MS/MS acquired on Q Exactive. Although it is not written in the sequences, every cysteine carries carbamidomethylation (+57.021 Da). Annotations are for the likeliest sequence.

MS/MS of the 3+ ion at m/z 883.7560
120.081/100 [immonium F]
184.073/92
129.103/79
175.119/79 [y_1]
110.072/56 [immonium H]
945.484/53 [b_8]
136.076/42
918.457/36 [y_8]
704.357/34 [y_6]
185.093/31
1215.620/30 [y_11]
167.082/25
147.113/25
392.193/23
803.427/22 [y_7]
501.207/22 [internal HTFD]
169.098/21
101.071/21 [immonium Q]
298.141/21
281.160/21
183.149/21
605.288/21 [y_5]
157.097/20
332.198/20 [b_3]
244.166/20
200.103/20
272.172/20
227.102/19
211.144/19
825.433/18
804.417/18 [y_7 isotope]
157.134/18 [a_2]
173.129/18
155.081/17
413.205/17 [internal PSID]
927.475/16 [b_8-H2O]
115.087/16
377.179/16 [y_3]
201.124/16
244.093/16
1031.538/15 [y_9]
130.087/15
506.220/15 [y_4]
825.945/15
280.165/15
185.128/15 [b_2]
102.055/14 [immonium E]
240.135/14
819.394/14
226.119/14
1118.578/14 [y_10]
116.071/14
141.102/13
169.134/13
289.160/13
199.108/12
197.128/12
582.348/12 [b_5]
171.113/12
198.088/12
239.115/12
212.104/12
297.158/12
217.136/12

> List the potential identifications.
#1 ALFLHTFDPPS[+79.9663]QPSIDVVVESDR	probable

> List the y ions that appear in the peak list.
y1, y3, y4, y5, y6, y7, y8, y9, y10 and y11.

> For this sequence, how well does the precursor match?
That is an error of -2.3 ppm, since the calculated m/z is 883.7581.

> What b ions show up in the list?
b2, b3, b5 and b8.

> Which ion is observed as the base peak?
The ion observed at m/z 120.081 is immonium F. It represents the immonium ion of phenylalanine.